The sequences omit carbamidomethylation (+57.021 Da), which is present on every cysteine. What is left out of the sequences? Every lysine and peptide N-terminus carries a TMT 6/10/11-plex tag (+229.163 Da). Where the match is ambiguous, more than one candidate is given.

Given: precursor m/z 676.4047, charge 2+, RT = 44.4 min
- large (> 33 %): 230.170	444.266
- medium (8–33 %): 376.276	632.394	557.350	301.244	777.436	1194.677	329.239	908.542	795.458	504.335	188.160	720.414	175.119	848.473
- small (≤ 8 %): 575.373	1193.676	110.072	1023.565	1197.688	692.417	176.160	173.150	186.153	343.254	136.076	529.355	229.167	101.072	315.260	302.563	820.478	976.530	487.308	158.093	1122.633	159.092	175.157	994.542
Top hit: VDLYGAQK
ID confidence: 0.99
Modifications: only the fixed ones | Formula: C56[13C]8H104N12[15N]2O17 | Calculated mass: 1350.7913 Da | Share of listed intensity explained: 80% | Measured neutral mass: 1350.795 Da | Termini: one end was not made by the enzyme | Order not shown by the fragments: none
Peak assignments: y1 = 376.28, y2 = 504.34, y3 = 575.37, y4 = 632.39, y5 = 795.46, y6 = 908.54, y7 = 1023.57, b1 = 329.24, b2 = 444.27, b3 = 557.35, b4 = 720.41, b5 = 777.44, b6 = 848.47, b7 = 976.53, y2-NH3 = 487.31, a1 = 301.24, a3 = 529.36, a4 = 692.42, a6 = 820.48, imm. Q = 101.07, imm. Y = 136.08, tag ion = 230.17

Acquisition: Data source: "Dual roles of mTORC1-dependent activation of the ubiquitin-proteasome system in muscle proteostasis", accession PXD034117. Taxon: Mus musculus. Gastrocnemius or tibialis anterior lysed in SDC, trypsin digested, TMT 10-plex labeled, high-pH fractionated into 12 fractions; nanoLC (EASY-nLC 1000, C18, 90 min gradient) on Q Exactive HF, HCD. Conditions of this sample: material: skeletal muscle. Protease: trypsin. Instrument = Q Exactive HF.